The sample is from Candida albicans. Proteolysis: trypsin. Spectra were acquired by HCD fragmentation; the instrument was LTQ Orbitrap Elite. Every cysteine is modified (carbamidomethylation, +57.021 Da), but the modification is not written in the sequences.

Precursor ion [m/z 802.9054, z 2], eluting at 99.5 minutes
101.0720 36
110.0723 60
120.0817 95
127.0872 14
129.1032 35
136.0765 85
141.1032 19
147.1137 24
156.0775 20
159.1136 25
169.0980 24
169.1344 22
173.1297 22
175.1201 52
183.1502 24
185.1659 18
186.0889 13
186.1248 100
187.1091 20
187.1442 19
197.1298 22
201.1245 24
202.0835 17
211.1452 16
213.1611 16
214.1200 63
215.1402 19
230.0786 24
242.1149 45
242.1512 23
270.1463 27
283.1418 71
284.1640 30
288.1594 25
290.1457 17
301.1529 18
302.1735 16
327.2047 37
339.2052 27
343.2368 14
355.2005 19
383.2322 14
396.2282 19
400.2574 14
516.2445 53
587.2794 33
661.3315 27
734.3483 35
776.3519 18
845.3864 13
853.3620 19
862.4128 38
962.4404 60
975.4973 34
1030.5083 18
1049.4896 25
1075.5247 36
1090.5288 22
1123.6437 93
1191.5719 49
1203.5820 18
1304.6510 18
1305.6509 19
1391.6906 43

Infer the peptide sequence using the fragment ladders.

The precursor at m/z 802.9054 with charge 2+ has a neutral mass of 1603.796 Da.

Beginning at water plus a proton (19.018), read the y ions from the C-terminus:
y1 175.1201: +156.1023 = R
y2 290.1457: +115.0256 = D
y4 516.2445: +226.0988 = a gap that may be E + P (this step gives no order)
y5 587.2794: +71.0349 = A
y6 734.3483: +147.0689 = F
y7 862.4128: +128.0645 = Q
y8 975.4973: +113.0845 = L/I
y9 1090.5288: +115.0315 = D
y10 1191.5719: +101.0431 = T
y11 1304.6510: +113.0791 = L/I
y12 1391.6906: +87.0396 = S
Remaining mass between the last y ion and MH+: 213.11 = a gap that may be G + R, or N + V (this step gives no order)

b-ion series, N-terminus onward, starting at 1.007 (a proton):
b2 214.1200: +213.1127 = a gap that may be G + R, or N + V (this step gives no order)
b3 301.1529: +87.0329 = S

So far the sequence reads [213.1127]SLTDLQFA[226.0988]DR, with masses in place of the unread parts. Read L as L or I.

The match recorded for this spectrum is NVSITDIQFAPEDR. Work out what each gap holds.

NV weighs 213.111, for the gap of 213.1127.
PE weighs 226.095, for the gap of 226.0988.
Peptide mass: 1603.784 Da (calculated).

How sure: 0.99
Annotation: 175.1201: y1 | 290.1457: y2 | 516.2445: y4 | 587.2794: y5 | 734.3483: y6 | 862.4128: y7 | 975.4973: y8 | 1090.5288: y9 | 1191.5719: y10 | 1304.6510: y11 | 1391.6906: y12 | 214.1200: b2 | 301.1529: b3 | 845.3864: y7-NH3 | 283.1418: b3-H2O | 396.2282: b4-H2O | 186.1248: a2 | 284.1640: int SIT-H2O | 302.1735: int SIT | 101.0720: Q immonium | 120.0817: F immonium | 1305.6509: y11 M+1